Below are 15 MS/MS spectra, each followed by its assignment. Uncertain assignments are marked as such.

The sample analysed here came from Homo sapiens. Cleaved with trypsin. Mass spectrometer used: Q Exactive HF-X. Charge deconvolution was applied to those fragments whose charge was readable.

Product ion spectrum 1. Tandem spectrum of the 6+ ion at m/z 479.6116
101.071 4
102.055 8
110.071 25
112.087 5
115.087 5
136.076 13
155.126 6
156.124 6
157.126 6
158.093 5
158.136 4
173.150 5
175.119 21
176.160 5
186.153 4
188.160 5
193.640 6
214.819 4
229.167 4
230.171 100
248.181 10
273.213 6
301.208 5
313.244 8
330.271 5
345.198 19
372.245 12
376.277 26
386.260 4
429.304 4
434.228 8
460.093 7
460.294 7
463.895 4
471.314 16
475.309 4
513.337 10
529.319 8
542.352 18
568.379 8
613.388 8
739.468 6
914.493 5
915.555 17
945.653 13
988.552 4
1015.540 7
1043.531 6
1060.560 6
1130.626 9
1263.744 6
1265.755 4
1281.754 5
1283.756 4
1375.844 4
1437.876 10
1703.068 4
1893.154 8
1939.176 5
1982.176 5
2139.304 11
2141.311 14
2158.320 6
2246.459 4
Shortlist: no reliable match

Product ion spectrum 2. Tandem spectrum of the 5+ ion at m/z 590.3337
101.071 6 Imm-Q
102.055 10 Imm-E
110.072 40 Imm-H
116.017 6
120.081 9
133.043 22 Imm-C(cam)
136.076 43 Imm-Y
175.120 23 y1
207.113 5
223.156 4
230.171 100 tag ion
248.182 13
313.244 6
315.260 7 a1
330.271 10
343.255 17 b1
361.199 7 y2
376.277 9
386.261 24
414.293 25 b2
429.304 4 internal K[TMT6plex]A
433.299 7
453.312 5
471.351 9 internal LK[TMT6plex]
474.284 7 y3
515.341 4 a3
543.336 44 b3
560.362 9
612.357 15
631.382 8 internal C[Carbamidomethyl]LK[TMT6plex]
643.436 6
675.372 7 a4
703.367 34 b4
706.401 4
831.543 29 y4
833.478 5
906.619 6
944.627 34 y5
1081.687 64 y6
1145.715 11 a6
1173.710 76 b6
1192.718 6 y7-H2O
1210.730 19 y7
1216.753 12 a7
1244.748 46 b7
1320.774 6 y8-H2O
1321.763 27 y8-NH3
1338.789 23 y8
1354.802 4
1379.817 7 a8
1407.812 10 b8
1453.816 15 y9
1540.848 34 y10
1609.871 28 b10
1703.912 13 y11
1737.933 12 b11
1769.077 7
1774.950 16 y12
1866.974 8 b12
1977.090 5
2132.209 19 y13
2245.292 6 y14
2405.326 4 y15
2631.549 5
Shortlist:
1. [TMT6plex]-IAEC[Carbamidomethyl]LK[TMT6plex]AYSDQEHIK[TMT6plex]LWR, 0.99
PTMs: a TMT 6/10/11-plex tag on the N-terminus, carbamidomethylation on C4, a TMT 6/10/11-plex tag on K6 and a TMT 6/10/11-plex tag on K15
Protein: Chromodomain-helicase-DNA-binding protein 2 (CHD2, O14647)

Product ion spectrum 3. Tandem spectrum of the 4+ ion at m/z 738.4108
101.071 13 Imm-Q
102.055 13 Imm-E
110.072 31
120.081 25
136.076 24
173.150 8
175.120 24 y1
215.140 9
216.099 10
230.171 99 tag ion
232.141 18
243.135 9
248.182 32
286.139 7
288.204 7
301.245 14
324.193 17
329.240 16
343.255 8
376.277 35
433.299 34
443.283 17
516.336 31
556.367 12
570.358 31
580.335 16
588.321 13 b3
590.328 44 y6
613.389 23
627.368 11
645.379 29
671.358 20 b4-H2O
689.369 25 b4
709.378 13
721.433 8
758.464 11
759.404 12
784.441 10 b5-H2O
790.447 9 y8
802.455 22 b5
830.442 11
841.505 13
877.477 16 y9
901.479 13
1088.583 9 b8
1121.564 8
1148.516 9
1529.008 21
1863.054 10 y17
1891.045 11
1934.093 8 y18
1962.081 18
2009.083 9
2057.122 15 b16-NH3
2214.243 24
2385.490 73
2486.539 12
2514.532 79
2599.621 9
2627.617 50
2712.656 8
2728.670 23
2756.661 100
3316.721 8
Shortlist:
1. [TMT6plex]-TQETLSQAGQK[TMT6plex]TSAALSTVGSAISR, 0.90
PTMs: a TMT 6/10/11-plex tag on the N-terminus and a TMT 6/10/11-plex tag on K11
Protein: Tumor protein D54 (TPD52L2, O43399)

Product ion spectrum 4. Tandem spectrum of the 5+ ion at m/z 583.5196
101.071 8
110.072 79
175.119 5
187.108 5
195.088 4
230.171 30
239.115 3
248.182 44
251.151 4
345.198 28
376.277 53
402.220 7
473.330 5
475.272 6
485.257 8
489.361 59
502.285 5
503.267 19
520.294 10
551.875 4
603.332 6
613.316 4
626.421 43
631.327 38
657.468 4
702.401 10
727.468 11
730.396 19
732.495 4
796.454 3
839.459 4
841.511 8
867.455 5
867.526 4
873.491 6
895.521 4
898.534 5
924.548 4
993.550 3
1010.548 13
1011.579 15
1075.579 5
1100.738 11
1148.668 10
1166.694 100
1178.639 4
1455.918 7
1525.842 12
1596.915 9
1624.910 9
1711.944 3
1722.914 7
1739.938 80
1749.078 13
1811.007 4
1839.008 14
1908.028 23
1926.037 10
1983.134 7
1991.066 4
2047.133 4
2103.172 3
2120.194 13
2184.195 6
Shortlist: unassigned

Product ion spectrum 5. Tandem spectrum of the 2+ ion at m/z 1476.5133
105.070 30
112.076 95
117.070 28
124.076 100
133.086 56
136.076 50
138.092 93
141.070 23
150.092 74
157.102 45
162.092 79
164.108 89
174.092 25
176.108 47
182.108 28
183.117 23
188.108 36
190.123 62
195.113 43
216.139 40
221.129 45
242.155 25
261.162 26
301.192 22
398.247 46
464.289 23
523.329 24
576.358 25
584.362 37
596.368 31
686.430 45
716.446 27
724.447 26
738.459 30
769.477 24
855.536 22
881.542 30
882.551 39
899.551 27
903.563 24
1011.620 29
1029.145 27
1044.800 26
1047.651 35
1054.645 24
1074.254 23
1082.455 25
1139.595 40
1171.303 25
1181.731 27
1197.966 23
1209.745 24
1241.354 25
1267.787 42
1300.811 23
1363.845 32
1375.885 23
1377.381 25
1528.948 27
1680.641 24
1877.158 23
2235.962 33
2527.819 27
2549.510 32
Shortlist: no reliable match

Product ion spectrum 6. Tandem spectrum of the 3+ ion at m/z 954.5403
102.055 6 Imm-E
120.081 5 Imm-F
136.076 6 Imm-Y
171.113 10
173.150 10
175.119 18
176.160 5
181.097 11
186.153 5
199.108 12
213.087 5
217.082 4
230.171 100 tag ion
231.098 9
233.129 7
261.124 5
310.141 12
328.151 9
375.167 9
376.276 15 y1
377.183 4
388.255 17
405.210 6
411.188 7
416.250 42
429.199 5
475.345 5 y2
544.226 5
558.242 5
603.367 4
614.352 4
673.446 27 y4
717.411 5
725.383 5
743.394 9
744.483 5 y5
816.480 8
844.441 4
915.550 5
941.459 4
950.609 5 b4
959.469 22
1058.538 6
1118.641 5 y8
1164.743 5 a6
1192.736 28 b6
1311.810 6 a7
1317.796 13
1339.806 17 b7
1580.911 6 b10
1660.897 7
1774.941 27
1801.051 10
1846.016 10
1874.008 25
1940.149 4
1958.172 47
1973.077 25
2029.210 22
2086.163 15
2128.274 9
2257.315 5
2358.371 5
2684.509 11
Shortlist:
1. [TMT6plex]-YK[TMT6plex]LSLEFPSGYPYNAPTVK[TMT6plex], 0.99
PTMs: a TMT 6/10/11-plex tag on the N-terminus, a TMT 6/10/11-plex tag on K2 and a TMT 6/10/11-plex tag on K19
Protein: Ubiquitin-conjugating enzyme E2 C (UBE2C, O00762)

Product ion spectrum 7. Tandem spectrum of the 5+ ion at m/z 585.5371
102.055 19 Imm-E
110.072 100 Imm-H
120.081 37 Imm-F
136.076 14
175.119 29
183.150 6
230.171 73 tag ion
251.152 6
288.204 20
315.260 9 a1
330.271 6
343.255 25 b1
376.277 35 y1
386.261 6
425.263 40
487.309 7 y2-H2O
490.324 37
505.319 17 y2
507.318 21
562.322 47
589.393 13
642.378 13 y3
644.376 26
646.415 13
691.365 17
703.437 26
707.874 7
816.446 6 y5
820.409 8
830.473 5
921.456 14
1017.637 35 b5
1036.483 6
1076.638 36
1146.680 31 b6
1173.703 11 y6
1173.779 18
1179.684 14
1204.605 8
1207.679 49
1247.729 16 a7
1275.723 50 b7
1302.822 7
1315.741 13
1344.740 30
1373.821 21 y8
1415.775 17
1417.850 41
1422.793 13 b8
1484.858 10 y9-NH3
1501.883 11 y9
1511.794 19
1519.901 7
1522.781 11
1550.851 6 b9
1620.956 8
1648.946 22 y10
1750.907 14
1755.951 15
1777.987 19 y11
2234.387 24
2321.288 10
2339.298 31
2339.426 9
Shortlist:
1. [TMT6plex]-LK[TMT6plex]TTDEEFQSLK[TMT6plex]SSHEK[TMT6plex], 0.99
PTMs: a TMT 6/10/11-plex tag on the N-terminus, a TMT 6/10/11-plex tag on K2, a TMT 6/10/11-plex tag on K12 and a TMT 6/10/11-plex tag on K17
Protein: Golgin subfamily A member 4 (GOLGA4, Q13439)

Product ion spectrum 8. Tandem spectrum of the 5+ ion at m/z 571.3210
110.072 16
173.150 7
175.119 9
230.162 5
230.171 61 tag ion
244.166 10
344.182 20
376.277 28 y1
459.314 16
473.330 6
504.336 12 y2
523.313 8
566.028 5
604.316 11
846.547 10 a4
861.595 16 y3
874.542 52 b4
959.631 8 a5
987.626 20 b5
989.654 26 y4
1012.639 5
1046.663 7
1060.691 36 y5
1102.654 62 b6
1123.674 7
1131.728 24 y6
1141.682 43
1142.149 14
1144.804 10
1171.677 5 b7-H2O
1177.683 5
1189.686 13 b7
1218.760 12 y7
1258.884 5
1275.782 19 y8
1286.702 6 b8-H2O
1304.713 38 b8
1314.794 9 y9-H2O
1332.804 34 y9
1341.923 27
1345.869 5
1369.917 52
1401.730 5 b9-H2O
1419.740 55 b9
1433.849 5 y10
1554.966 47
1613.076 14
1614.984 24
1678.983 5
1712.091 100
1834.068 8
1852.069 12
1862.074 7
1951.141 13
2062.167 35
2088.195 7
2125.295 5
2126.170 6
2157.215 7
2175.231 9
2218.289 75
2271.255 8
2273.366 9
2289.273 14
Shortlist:
1. [TMT6plex]-K[TMT6plex]SAEIDSDDTGGSAAQK[TMT6plex]QK[TMT6plex], 0.99
PTMs: a TMT 6/10/11-plex tag on the N-terminus, a TMT 6/10/11-plex tag on K1, a TMT 6/10/11-plex tag on K17 and a TMT 6/10/11-plex tag on K19
Protein: Kinesin-1 heavy chain (KIF5B, P33176)

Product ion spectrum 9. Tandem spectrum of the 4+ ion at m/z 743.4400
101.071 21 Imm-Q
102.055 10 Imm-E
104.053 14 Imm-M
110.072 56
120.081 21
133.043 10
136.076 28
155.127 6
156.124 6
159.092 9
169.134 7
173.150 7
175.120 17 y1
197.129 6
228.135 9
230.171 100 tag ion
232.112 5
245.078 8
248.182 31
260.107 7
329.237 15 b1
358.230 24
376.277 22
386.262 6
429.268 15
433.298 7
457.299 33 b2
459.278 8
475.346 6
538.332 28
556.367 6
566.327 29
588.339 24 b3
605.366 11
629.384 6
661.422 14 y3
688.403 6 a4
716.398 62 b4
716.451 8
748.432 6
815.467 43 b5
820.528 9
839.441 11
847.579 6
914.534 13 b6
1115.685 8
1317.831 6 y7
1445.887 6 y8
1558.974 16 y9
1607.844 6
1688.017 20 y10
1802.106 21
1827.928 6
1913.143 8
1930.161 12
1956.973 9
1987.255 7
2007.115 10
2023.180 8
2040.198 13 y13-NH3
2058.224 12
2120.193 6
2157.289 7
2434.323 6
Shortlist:
1. [TMT6plex]-VQMQVVQQLELQLAK[TMT6plex]DK[TMT6plex]ER, 0.99
PTMs: a TMT 6/10/11-plex tag on the N-terminus, a TMT 6/10/11-plex tag on K15 and a TMT 6/10/11-plex tag on K17
Protein: Forkhead box protein P1 (FOXP1, Q9H334)

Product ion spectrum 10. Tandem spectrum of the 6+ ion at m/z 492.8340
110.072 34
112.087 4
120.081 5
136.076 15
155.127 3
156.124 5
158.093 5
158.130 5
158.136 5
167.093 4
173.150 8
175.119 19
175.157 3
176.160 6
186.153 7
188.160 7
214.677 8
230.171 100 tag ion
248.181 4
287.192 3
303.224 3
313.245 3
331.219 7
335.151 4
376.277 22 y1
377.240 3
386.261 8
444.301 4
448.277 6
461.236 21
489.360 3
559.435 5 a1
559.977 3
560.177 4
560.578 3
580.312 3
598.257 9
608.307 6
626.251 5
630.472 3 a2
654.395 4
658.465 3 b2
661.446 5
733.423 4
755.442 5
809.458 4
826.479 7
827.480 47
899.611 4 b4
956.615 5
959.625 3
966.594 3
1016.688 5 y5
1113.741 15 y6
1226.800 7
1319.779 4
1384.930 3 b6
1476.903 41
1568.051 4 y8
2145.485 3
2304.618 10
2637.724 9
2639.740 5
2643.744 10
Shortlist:
1. [TMT6plex]-K[TMT6plex]ALQQK[TMT6plex]PK[TMT6plex]PPSK[TMT6plex]VK[TMT6plex], 0.90
PTMs: a TMT 6/10/11-plex tag on the N-terminus, a TMT 6/10/11-plex tag on K1, a TMT 6/10/11-plex tag on K6, a TMT 6/10/11-plex tag on K8, a TMT 6/10/11-plex tag on K12 and a TMT 6/10/11-plex tag on K14
Protein: Nuclear factor related to kappa-B-binding protein (NFRKB, Q6P4R8)

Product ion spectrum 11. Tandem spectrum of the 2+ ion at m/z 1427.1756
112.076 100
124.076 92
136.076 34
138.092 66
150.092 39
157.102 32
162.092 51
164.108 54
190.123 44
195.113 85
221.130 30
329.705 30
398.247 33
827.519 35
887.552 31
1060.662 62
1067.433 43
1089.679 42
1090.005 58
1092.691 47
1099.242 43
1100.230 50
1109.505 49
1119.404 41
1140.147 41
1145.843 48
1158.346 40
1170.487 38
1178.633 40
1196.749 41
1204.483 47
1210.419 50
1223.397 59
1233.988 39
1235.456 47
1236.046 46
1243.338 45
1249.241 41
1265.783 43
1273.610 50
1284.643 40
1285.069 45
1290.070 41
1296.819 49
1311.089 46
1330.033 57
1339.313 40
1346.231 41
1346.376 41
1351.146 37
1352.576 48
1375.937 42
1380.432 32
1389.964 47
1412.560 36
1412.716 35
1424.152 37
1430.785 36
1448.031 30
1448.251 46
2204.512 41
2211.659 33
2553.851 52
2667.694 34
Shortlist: no confident match

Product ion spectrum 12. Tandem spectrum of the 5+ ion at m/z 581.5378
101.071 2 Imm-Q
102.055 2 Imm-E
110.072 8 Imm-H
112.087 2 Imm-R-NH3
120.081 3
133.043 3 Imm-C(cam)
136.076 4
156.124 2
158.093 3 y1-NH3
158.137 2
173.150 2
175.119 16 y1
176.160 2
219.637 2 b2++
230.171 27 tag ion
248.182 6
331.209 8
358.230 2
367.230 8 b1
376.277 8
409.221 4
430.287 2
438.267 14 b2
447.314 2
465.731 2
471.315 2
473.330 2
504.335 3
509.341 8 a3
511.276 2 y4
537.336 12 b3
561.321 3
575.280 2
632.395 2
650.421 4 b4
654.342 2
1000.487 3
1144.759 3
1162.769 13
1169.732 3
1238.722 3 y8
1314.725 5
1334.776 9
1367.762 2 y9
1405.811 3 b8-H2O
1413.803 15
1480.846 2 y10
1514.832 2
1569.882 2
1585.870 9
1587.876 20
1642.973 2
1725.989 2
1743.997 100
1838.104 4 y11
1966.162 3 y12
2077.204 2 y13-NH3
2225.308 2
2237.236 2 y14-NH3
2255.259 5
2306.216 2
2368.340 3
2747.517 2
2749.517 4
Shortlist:
1. [TMT6plex]-HAVLC[Carbamidomethyl]QQK[TMT6plex]LEQK[TMT6plex]LEAQHR, 0.99
PTMs: a TMT 6/10/11-plex tag on the N-terminus, carbamidomethylation on C5, a TMT 6/10/11-plex tag on K8 and a TMT 6/10/11-plex tag on K12
Protein: Tetratricopeptide repeat protein 17 (TTC17, Q96AE7)

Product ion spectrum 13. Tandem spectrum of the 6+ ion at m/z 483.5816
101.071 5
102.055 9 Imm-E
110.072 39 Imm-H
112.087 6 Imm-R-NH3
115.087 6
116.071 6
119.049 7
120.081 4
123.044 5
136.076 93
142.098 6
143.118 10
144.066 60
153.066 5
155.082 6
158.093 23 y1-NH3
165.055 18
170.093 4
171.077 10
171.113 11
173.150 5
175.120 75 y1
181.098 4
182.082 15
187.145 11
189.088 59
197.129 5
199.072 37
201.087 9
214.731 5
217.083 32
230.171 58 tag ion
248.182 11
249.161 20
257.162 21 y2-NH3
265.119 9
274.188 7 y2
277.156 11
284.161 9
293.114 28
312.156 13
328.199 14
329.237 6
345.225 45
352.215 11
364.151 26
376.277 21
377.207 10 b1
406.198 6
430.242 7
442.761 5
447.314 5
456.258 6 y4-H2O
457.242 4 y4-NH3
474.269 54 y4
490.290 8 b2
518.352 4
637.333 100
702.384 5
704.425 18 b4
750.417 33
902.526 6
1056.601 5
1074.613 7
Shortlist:
1. [TMT6plex]-M[Oxidation]LTILC[Carbamidomethyl]EEMGSEHVSLPLHAEVR, 0.70
2. none of these, 0.30

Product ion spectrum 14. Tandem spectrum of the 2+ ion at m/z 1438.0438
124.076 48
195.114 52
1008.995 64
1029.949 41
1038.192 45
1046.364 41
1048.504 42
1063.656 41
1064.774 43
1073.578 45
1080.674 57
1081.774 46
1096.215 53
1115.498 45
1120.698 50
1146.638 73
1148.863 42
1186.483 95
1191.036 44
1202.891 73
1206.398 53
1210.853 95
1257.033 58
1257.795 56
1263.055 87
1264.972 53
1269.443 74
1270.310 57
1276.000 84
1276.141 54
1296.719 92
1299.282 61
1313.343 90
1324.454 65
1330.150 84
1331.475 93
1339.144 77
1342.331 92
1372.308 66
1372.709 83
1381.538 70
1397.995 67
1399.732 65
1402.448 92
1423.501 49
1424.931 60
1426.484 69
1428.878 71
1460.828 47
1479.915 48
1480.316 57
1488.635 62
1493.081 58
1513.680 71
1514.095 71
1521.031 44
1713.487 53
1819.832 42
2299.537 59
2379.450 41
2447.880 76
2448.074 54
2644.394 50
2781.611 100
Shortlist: no confident match

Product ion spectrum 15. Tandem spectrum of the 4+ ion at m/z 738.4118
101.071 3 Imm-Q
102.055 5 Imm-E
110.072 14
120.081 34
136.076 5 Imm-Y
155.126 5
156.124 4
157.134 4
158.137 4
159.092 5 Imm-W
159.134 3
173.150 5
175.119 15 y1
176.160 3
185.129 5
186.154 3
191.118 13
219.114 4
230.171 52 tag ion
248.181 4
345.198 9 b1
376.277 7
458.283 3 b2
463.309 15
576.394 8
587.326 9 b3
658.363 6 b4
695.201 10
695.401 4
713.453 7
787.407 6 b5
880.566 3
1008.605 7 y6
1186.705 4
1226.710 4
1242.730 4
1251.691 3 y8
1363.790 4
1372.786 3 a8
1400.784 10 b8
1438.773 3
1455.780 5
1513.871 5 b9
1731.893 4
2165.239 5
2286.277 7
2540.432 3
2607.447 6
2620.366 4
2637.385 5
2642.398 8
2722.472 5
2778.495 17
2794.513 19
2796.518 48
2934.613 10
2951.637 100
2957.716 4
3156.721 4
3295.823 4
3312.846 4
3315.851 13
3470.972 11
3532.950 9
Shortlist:
1. [TMT6plex]-DLEAEQQK[TMT6plex]LWNEELK[TMT6plex]YAR, 0.90
PTMs: a TMT 6/10/11-plex tag on the N-terminus, a TMT 6/10/11-plex tag on K8 and a TMT 6/10/11-plex tag on K15
Protein: Kinetochore protein NDC80 homolog (NDC80, O14777)